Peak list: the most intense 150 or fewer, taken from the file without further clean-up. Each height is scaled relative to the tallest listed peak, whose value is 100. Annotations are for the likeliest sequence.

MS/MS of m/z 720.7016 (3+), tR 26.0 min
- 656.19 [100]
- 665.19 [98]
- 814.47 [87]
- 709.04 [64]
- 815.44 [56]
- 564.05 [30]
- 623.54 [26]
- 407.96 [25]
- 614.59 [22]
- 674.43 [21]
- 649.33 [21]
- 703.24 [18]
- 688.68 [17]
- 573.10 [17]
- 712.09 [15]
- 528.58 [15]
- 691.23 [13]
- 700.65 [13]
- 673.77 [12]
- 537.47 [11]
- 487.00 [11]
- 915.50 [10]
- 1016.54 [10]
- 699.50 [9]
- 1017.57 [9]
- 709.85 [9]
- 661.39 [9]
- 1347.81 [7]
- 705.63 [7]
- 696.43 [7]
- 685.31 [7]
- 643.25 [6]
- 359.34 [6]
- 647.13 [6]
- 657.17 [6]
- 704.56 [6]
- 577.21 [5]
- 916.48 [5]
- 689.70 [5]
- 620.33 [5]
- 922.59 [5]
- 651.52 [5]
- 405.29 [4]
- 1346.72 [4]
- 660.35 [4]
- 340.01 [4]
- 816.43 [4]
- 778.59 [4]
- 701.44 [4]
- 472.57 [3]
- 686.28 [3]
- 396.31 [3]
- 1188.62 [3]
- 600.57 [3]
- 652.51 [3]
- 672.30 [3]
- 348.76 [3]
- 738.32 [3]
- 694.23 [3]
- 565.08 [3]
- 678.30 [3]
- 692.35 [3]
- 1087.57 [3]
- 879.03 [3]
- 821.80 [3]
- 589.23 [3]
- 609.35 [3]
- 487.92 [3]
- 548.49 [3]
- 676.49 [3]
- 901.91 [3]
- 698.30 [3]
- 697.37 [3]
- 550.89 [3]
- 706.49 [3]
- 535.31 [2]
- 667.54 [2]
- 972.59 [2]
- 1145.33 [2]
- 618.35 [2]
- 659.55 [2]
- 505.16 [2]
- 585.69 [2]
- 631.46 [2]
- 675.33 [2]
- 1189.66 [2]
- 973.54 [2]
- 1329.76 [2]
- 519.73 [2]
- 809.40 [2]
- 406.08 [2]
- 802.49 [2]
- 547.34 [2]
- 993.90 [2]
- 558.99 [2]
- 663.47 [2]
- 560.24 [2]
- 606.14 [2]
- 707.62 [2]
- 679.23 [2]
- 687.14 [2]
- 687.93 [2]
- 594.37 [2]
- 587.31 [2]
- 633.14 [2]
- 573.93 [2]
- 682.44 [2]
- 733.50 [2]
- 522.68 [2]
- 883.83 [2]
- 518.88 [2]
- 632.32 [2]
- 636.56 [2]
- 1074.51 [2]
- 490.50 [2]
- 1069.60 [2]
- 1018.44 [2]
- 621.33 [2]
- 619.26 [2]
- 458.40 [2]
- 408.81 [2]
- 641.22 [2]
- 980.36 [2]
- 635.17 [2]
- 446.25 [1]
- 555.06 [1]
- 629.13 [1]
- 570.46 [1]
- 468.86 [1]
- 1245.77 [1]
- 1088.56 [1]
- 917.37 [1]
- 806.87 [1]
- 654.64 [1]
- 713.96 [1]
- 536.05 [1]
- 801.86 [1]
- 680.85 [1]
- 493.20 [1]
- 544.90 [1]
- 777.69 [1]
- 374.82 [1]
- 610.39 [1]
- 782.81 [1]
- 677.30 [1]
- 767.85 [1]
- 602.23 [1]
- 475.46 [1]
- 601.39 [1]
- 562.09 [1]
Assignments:
y6+ 620.33
y8+ 814.47
y8++ 407.96
y9+ 915.50
y10+ 1016.54
y11+ 1087.57
y12+ 1188.62
y13++ 676.49
b3+ 609.35
b4+ 696.43
b5+ 809.40
b6+ 972.59
b6++ 487.00
b7++ 537.47
b8++ 573.10
b9++ 623.54
b10+ 1346.72
b10++ 673.77
y7-H2O+ 699.50
b9-H2O++ 614.59
b10-H2O++ 665.19
y16+++ or b8-H2O++ 564.05
b3+ M+1 610.39
y6+ M+1 621.33
b4+ M+1 697.37
y8+ M+1 815.44
y9+ M+1 916.48
y11+ M+1 1088.56
y12+ M+1 1189.66
Candidates:
* [+229.1629]-NQHSLYTATTPPSSSPSR	confident
PTMs: a TMT 6/10/11-plex tag on the N-terminus
Calculated mass: 2159.0810 Da
Precursor mass error: +0.9 ppm
Intensity explained: 44%
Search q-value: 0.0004
Protein: TGF-beta-activated kinase 1 and MAP3K7-binding protein 3 (TAB3, Q8N5C8)
Order taken from the database: N1-H3, S13-R18

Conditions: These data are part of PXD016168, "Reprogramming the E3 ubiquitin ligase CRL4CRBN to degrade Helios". Sample source (organism): Homo sapiens. The study develops small-molecule molecular glues that reprogram the CRL4-CRBN E3 ligase to degrade the Treg transcription factor Helios. Global proteomics in Jurkat cells treated with DMSO (triplicate) or 1 µM of compound ALV1 or ALV2 for 4 hours assesses degradation selectivity, with all conditions multiplexed in one TMT 11-plex pool analysed as 24 fractions. The sample: run type: fraction series; strain: Jurkat; material: cells; health: T-cell acute lymphoblastic leukemia cell line; time: 4 hours; tmt channels: vehicle (DMSO) x3, ALV1 1 µM, ALV2 1 µM; fraction: 24. Cleaved with trypsin. For these measurements the instrument was Orbitrap Fusion Lumos and fragmentation was done by CID. Fragments were measured at unit resolution, so match them within 0.5 m/z.